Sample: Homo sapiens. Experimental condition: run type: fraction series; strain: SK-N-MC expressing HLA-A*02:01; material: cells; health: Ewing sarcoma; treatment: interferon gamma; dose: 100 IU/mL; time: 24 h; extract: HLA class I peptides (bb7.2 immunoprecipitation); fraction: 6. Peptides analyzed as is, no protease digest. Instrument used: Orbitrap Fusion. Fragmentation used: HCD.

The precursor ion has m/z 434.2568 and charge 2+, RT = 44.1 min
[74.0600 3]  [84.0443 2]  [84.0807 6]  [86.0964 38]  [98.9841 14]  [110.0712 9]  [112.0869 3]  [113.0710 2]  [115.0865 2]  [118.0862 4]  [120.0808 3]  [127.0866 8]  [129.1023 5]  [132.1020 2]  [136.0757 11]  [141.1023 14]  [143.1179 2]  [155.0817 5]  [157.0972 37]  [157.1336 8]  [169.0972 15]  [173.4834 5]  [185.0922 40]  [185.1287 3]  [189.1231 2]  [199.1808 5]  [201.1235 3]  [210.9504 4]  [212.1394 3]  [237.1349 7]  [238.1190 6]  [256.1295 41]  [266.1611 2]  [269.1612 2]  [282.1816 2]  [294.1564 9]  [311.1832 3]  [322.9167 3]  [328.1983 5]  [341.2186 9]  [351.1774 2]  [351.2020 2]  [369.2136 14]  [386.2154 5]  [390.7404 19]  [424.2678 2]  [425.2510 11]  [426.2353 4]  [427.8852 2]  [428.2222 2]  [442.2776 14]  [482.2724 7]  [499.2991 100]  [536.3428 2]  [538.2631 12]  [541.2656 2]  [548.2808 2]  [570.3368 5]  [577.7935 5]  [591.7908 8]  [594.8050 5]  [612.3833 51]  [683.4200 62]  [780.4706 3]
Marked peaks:
- 132.1020: y1 +L
- 189.1231: y2 +G
- 442.2776: y4 +PR
- 499.2991: y5 +G
- 612.3833: y6 +I
- 683.4200: y7 +A
- 780.4706: y8 +P
- 390.7404: y8++
- 185.0922: b2 +SP
- 256.1295: b3 +A
- 369.2136: b4 +I
- 426.2353: b5 +G
- 328.1983: y3-NH3
- 424.2678: y4-H2O
- 482.2724: y5-NH3
- 238.1190: b3-H2O
- 351.2020: b4-H2O
- 157.0972: a2
- 341.2186: a4
- 425.2510: parent-H2O++
- 127.0866: internal GP-CO
- 141.1023: internal PA-CO
- 155.0817: internal GP
- 157.1336: internal AI-CO
- 169.0972: internal PA
- 185.1287: internal AI
- 282.1816: internal PAI
- 311.1832: internal GPR
- 86.0964: immonium L/I
- 112.0869: immonium R-NH3
Shortlist: {"SPAIGPRGL": 0.99}
Mods: none | Formula: C38H66N12O11 | Calculated monoisotopic mass: 866.4974 Da | Mass error: +1.9 ppm | Matched intensity: 77% | Backbone bonds with an ion: 7 of 8 | Species: Homo sapiens | Measured neutral mass: 866.499 Da